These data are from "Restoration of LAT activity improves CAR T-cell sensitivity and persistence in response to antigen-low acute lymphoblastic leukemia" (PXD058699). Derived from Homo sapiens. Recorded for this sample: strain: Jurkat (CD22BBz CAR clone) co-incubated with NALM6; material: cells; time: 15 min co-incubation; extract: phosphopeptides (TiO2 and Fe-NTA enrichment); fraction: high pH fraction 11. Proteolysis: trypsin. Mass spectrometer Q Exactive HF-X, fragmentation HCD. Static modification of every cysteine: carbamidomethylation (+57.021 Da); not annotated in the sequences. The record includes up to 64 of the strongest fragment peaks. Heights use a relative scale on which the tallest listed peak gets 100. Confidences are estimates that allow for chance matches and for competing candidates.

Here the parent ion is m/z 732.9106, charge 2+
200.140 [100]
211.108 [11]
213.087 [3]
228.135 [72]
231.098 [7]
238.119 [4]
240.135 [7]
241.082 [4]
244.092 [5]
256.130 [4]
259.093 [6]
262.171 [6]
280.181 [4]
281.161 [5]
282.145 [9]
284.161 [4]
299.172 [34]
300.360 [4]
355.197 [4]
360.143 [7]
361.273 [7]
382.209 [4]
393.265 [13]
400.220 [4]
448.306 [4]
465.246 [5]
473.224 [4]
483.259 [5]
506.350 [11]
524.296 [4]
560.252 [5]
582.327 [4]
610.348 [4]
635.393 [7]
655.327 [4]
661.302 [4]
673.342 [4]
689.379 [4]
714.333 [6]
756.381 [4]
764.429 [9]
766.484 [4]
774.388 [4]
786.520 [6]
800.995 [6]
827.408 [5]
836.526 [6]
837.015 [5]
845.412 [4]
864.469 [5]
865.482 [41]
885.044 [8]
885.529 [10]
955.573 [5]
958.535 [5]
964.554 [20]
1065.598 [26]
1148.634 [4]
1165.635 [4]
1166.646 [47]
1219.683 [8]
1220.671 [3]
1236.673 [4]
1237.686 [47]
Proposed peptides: {"NLATTVTEEILEK[Label:2H(4)]": "almost certain, 99%"}
Elemental formula: C63H105[2H]4N15O24
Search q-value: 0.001
Protein's organism: Homo sapiens
Identified fragments:
200.140 [100] (a2)
211.108 [11] (b2-NH3)
213.087 [3] (TE-H2O internal)
228.135 [72] (b2)
231.098 [7] (TE internal)
238.119 [4] (?)
240.135 [7] (?)
241.082 [4] (EE-H2O internal)
244.092 [5] (?)
256.130 [4] (?)
259.093 [6] (EE internal)
262.171 [6] (y2-H2O)
280.181 [4] (y2)
281.161 [5] (b3-H2O)
282.145 [9] (b3-NH3)
284.161 [4] (?)
299.172 [34] (b3)
300.360 [4] (?)
355.197 [4] (?)
360.143 [7] (TEE internal)
361.273 [7] (?)
382.209 [4] (b4-H2O)
393.265 [13] (y3)
400.220 [4] (b4)
448.306 [4] (?)
465.246 [5] (?)
473.224 [4] (TEEI internal)
483.259 [5] (b5-H2O)
506.350 [11] (y4)
524.296 [4] (y9-H2O++)
560.252 [5] (?)
582.327 [4] (b6-H2O)
610.348 [4] (?)
635.393 [7] (y5)
655.327 [4] (?)
661.302 [4] (?)
673.342 [4] (?)
689.379 [4] (?)
714.333 [6] (?)
756.381 [4] (?)
764.429 [9] (y6)
766.484 [4] (?)
774.388 [4] (?)
786.520 [6] (?)
800.995 [6] (?)
827.408 [5] (?)
836.526 [6] (?)
837.015 [5] (?)
845.412 [4] (?)
864.469 [5] (?)
865.482 [41] (y7)
885.044 [8] (?)
885.529 [10] (?)
955.573 [5] (?)
958.535 [5] (?)
964.554 [20] (y8)
1065.598 [26] (y9)
1148.634 [4] (y10-H2O)
1165.635 [4] (?)
1166.646 [47] (y10)
1219.683 [8] (y11-H2O)
1220.671 [3] (?)
1236.673 [4] (?)
1237.686 [47] (y11)